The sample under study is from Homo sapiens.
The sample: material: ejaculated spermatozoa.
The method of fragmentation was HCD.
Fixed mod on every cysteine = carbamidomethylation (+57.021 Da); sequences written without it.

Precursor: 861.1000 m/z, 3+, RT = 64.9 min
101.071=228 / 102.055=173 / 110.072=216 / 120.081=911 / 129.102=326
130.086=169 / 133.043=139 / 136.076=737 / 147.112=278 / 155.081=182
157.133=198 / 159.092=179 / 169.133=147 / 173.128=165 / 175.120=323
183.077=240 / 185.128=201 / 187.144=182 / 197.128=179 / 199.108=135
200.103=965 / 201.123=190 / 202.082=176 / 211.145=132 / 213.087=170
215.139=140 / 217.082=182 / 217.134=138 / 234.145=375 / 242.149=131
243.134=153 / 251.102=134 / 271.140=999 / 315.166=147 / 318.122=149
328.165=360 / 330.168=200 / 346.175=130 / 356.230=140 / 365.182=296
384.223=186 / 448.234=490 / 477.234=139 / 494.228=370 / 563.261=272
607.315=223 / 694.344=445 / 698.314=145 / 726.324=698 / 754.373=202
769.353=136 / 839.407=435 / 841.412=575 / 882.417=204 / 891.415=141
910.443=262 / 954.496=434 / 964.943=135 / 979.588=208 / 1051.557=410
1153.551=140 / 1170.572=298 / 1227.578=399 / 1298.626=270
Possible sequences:
1. AQALGPDTPFTAIAGSEIFSLEMSK - very strong
Modifications: none | Molecular formula: C115H181N27O38S | Calculated mass: 2580.2782 Da | Precursor mass error: +0.0 ppm | Matched intensity: 63% | Bonds covered: 15 of 24 | Source protein: RuvB-like 2 (RUVBL2, Q9Y230) | Location: 91-115 | Protein's organism: Homo sapiens | Observed mass: 2580.278 Da
Interpreted peaks:
101.071,immonium Q
102.055,immonium E
120.081,immonium F
129.102,y1-H2O
130.086,y1-NH3
147.112,y1
155.081,GP internal
157.133,AL-CO internal
173.128,SL-CO internal
183.077,b2-NH3
185.128,AL internal
199.108,TP internal
200.103,b2
201.123,SL internal
213.087,PD internal
215.139,EI-CO internal
217.082,DT internal
234.145,y2
242.149,ALG internal
243.134,EI internal
271.140,b3
328.165,TPF-H2O internal
330.168,SEI internal
346.175,TPF internal
356.230,a4
365.182,y3
384.223,b4
477.234,SEIF internal
494.228,y4
607.315,y5
694.344,y6
754.373,b8
841.412,y7
954.496,y8
1153.551,b12-NH3
1170.572,b12
1227.578,y11
1298.626,y12